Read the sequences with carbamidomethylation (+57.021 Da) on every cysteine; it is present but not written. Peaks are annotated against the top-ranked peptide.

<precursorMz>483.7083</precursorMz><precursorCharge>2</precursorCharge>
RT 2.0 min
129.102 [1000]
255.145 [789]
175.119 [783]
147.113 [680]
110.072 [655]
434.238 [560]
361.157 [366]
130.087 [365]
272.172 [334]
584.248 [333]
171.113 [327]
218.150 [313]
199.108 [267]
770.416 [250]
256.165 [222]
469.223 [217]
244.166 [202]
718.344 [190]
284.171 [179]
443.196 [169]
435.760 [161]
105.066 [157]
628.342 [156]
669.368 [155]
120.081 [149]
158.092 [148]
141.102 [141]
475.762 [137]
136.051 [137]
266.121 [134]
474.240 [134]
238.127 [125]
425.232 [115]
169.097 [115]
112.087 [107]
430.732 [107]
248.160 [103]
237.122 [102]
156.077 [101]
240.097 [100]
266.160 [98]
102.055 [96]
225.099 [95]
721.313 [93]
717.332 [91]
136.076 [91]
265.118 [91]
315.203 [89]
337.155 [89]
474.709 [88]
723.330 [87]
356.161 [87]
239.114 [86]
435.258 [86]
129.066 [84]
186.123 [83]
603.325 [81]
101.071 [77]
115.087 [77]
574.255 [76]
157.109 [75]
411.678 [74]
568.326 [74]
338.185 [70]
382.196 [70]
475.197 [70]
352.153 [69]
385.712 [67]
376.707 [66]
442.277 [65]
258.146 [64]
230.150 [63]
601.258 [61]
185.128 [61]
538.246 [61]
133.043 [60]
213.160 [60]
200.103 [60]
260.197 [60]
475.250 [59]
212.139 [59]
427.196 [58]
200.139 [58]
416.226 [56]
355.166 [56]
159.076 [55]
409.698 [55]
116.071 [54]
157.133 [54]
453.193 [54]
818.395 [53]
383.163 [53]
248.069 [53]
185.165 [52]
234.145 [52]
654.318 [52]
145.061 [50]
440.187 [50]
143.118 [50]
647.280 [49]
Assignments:
175.12 y1
110.07 immonium H
361.16 y5^2
584.25 y4
469.22 y3
158.09 y1-NH3
112.09 immonium R-NH3
721.31 y5
136.08 immonium Y
474.71 parent-H2O^2
157.11 y1-H2O
411.68 y6^2
338.19 y2
475.20 parent-NH3^2
383.16 b4
145.06 b2
440.19 y7^2
ID: SGTHN(+0.98)MYR
Posterior probability: 0.99
Other contenders: none in contention
Elemental formula: C39H59N13O14S
Intensity explained: 22%
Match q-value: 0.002
Protein match: Large ribosomal subunit protein eL20 (RPL18A, Q02543)
Position in protein: 88-95
Taxon: Homo sapiens
Residues whose order the peaks leave open: none

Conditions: The sample was prepared from Homo sapiens. Recorded for this sample: extract: immunoprecipitate, in-gel digest. Proteolysis: trypsin. Setup: Q Exactive, HCD.